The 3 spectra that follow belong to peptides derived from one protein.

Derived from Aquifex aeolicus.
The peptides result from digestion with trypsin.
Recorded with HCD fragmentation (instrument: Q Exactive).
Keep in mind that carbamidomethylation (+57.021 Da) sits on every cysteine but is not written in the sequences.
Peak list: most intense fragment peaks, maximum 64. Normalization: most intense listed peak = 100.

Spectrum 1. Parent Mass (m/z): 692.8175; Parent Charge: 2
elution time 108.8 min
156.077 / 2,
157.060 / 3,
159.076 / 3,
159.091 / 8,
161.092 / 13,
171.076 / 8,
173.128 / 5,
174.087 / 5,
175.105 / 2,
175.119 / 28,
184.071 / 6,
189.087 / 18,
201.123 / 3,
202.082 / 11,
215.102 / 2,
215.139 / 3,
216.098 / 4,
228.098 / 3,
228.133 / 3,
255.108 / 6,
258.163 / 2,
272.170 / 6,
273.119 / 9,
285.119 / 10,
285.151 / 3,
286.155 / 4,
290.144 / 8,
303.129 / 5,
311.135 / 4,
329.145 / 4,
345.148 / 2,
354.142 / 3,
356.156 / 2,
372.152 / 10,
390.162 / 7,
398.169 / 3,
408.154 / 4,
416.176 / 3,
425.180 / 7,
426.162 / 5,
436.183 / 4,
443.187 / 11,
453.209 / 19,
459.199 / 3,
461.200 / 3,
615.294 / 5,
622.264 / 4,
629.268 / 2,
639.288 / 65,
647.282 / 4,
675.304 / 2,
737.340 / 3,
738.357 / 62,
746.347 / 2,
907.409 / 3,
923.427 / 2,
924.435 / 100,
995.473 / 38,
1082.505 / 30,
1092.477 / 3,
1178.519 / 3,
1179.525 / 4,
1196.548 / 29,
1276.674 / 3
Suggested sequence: STNSAWVWYDR (almost certain)
Matched peaks: int. SA = 159.076, imm W = 159.091, a2 = 161.092, b2-H2O = 171.076, int. NS-CO = 174.087, y1 = 175.119, int. NS-H2O = 184.071, b2 = 189.087, int. NS = 202.082, int. TN = 216.098, y2-NH3 = 273.119, b3-H2O = 285.119, int. WV = 286.155, y2 = 290.144, b3 = 303.129, b4-H2O = 372.152, b4 = 390.162, y3-NH3 = 436.183, b5-H2O = 443.187, y3 = 453.209, int. NSAW = 459.199, b5 = 461.200, y4-NH3 = 622.264, b6-H2O = 629.268, y4 = 639.288, b6 = 647.282, y5 = 738.357, b7 = 746.347, y6-NH3 = 907.409, y6 = 924.435, y7 = 995.473, y8 = 1082.505, y9-NH3 = 1179.525, y9 = 1196.548

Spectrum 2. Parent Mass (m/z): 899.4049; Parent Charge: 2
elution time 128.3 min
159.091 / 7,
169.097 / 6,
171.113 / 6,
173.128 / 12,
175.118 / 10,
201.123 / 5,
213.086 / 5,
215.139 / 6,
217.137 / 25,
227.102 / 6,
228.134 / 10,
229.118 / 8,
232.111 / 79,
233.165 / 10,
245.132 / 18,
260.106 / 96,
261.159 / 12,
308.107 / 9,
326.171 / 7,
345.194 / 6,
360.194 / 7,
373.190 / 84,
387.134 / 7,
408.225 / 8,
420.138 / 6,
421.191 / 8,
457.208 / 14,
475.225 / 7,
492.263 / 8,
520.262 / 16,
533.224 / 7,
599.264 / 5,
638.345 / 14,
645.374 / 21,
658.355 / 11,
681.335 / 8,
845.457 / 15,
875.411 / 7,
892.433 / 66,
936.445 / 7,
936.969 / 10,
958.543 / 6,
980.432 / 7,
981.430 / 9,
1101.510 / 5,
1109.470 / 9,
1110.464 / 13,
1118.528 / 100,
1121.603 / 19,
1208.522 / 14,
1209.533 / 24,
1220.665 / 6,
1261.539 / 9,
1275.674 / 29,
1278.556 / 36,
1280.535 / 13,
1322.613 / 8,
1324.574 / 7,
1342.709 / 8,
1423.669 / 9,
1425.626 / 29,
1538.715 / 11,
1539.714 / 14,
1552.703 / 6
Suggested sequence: CVLFCPEPNCLNFK (highly likely)
Matched peaks: int. PE = 227.102, int. LN = 228.134, a2 = 232.111, int. LF-CO = 233.165, b2 = 260.106, int. LF = 261.159, int. FC = 308.107, a3 = 345.194, b3 = 373.190, int. CPE = 387.134, y3 = 408.225, int. LFC = 421.191, a4 = 492.263, b4 = 520.262, y5 = 681.335, y7-NH3 = 875.411, y7 = 892.433, y9-NH3 = 1101.510, y9 = 1118.528, y10-NH3 = 1261.539, y10 = 1278.556, y11 = 1425.626, y12 = 1538.715, y12 iso1 = 1539.714

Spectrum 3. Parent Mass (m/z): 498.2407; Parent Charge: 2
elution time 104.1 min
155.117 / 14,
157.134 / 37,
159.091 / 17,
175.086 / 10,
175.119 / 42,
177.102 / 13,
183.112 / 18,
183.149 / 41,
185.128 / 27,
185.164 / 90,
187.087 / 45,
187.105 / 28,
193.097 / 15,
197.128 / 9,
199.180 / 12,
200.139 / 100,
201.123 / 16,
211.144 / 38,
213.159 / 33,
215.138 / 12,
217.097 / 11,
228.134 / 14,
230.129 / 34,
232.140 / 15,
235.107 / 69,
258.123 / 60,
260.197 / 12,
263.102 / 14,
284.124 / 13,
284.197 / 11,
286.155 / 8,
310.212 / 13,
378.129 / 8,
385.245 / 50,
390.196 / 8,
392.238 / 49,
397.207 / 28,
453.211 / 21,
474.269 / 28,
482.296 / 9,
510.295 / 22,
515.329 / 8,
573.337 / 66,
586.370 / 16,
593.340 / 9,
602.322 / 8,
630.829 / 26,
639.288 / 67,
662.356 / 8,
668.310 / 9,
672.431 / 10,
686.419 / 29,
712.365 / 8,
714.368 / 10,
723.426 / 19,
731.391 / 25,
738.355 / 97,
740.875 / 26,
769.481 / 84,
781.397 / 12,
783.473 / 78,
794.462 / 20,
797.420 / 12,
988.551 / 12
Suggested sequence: AWVWYDR (highly likely)
Matched peaks: imm W = 159.091, y1 = 175.119, a2 = 230.129, b2 = 258.123, y3 = 453.211, y4 = 639.288, y5 = 738.355

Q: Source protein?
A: Ferredoxin oxidoreductase 2 subunit ForD (forD2, O67232).

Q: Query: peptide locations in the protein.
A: CVLFCPEPNCLNFK (20-33), STNSAWVWYDR (35-45), AWVWYDR (39-45).

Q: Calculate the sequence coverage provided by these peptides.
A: The covered part amounts to 25 of 78 residues (32%).